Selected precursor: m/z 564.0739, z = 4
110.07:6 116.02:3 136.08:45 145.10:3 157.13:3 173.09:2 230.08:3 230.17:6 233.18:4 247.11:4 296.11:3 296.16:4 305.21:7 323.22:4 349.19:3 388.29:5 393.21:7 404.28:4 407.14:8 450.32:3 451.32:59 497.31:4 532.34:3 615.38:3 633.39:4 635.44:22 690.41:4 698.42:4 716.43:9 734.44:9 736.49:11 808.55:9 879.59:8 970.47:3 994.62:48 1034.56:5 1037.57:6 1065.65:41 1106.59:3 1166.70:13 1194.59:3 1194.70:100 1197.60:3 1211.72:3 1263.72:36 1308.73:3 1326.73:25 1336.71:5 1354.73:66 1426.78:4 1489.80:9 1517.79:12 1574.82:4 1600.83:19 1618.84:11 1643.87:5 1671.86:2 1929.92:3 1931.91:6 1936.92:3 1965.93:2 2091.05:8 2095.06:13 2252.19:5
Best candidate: (+304.21)-AK(+304.21)ADAEC(+57.02)YTALK(+304.21)
Confidence in the match: 99%
PTMs: a TMTpro tag on the N-terminus, a TMTpro tag on K2, carbamidomethylation on C7 and a TMTpro tag on K12
Formula: C81[13C]21H168N18[15N]6O29S
Precursor mass error: +0.4 ppm
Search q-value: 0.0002
From protein: Erlin-2 (Erlin2, B5DEH2)
Species: Rattus norvegicus
Measured neutral mass: 2252.266 Da
Stretches of unproven order: A1-K2, A10-L11
Identified fragments:
136.08	Y immonium
145.10	int. TA-28
173.09	int. TA
305.21	cleaved tag
451.32	y(1)
635.44	y(3)
690.41	int. K(+304.21)ADA
736.49	y(4)
808.55	b(2)
879.59	b(3)
994.62	b(4)
1065.65	b(5)
1166.70	a(6)
1194.70	b(6)
1326.73	a(7)
1336.71	b(7)-18
1354.73	b(7)
1489.80	a(8)
1517.79	b(8)
1600.83	b(9)-18
1618.84	b(9)
1671.86	b(10)-18

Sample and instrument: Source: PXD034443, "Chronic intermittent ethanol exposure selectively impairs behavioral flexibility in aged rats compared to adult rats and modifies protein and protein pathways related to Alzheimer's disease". Species: Rattus norvegicus. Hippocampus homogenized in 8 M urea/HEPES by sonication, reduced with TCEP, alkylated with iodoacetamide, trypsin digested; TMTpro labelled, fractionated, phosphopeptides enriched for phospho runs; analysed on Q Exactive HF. Conditions of this sample: material: hippocampus; time: aged (70 weeks old at start); tmt mix: ethanol gavage and water gavage rats; fraction: 7. The proteins were cleaved with trypsin. MS/MS acquired on Q Exactive HF.